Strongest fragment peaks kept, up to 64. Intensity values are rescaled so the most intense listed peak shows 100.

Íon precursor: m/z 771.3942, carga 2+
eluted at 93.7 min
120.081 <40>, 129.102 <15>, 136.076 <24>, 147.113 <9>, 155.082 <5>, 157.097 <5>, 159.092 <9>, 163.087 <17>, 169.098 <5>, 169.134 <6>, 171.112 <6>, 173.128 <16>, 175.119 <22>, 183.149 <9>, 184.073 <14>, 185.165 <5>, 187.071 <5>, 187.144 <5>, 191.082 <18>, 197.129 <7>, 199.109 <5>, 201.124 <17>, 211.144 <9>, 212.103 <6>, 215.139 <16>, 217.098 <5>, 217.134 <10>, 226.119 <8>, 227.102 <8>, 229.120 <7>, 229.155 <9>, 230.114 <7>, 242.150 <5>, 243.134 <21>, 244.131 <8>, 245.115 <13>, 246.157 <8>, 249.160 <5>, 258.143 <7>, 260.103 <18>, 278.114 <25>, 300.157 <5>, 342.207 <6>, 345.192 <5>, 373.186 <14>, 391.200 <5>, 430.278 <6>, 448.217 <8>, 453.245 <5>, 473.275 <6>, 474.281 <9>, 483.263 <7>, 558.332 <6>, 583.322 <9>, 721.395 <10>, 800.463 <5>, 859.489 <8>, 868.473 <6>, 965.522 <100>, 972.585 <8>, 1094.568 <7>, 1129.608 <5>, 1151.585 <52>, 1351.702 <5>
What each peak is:
175.119 → y1 +R
246.157 → y2 +A
430.278 → y4 +AI
558.332 → y5 +Q
721.395 → y6 +Y
868.473 → y7 +F
965.522 → y8 +P
483.263 → y8++
1094.568 → y9 +E
1151.585 → y10 +G
1351.702 → y12 +SI
191.082 → b1 +[Carbamyl]-F
278.114 → b2 +S
391.200 → b3 +I
448.217 → b4 +G
342.207 → y3-NH3
260.103 → b2-H2O
373.186 → b3-H2O
163.087 → a1
171.112 → int IG
173.128 → int SI-CO
187.071 → int GE
199.109 → int EP-CO
201.124 → int SI
227.102 → int EP
258.143 → int SIG
300.157 → int IGE
120.081 → immonium F
136.076 → immonium Y
Plausible peptides:
1) [Carbamyl]-FSIGEPFYQAIAR (0.85)
2) something else (0.15)
Chemical formula: C72H104N18O20
Theoretical neutral mass: 1540.7674 Da
Error: +4.2 ppm
Bonds covered: 11 of 12
Measured neutral mass: 1540.774 Da
Residues whose order the peaks leave open: A10-I11

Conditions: The sample analysed here came from Sporothrix sp. The peptides result from digestion with trypsin. The instrument was Orbitrap Exploris 480, and the fragmentation method was HCD.